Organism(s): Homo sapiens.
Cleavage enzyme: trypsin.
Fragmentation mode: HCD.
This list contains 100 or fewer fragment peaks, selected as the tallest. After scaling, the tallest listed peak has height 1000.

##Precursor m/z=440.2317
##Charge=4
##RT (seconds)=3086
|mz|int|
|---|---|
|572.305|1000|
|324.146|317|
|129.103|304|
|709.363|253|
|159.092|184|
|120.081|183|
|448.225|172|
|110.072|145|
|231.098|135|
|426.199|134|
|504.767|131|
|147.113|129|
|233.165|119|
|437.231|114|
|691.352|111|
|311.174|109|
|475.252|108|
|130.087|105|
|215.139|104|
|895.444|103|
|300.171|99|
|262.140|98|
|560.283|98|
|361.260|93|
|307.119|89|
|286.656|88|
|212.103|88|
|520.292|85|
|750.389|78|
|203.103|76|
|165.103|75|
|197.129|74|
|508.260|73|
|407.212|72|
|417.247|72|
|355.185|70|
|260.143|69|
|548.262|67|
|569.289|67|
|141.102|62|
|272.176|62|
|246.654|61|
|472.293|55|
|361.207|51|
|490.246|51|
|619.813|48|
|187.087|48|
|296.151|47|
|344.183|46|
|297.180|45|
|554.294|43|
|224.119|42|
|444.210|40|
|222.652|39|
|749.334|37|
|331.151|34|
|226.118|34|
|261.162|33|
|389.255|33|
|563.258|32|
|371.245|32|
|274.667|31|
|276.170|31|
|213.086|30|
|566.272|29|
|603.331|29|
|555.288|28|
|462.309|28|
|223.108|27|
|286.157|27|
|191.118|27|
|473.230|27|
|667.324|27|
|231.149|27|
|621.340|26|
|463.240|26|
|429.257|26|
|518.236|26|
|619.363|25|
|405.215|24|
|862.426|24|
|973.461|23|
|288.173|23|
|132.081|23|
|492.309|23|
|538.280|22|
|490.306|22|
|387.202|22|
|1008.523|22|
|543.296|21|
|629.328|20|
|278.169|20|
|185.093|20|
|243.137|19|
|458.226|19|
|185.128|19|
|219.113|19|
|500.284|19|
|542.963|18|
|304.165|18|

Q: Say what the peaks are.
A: 110.072 [imm. H]; 120.081 [imm. F]; 129.103 [y1-18]; 130.087 [y1-17]; 147.113 [y1]; 159.092 [imm. W]; 197.129 [internal IT-18]; 203.103 [internal TE-28]; 212.103 [internal PN]; 213.086 [internal TE-18]; 215.139 [internal IT]; 231.098 [internal TE]; 233.165 [internal FI-28]; 243.137 [internal EI]; 260.143 [b2]; 261.162 [internal FI]; 262.140 [y2]; 272.176 [internal IW-28]; 276.170 [internal KF]; 286.656 [y5^2+]; 296.151 [internal WH-28]; 300.171 [internal IW]; 311.174 [b5^2+]; 324.146 [internal WH]; 344.183 [y3-17]; 355.185 [y6^2+]; 361.207 [y3]; 389.255 [internal KFI]; 407.212 [b3]; 426.199 [internal PNVD]; 437.231 [internal IWH]; 448.225 [y7^2+]; 458.226 [y4-17]; 475.252 [y4]; 490.306 [internal KFIT]; 504.767 [y8^2+]; 520.292 [b4]; 542.963 [y13^3+]; 543.296 [y13^3+ 13C]; 554.294 [y5-18]; 560.283 [y9-18^2+]; 566.272 [internal EIWH]; 569.289 [y9^2+]; 572.305 [y5]; 603.331 [b5-18]; 619.813 [y10^2+]; 621.340 [b5]; 691.352 [y6-18]; 709.363 [y6]; 750.389 [b6]; 895.444 [y7]; 1008.523 [y8]

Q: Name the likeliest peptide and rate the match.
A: {"MKFITEIWHPNVDK": 0.99}

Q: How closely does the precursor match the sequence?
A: We calculate m/z 440.2315, so the error is +0.4 ppm.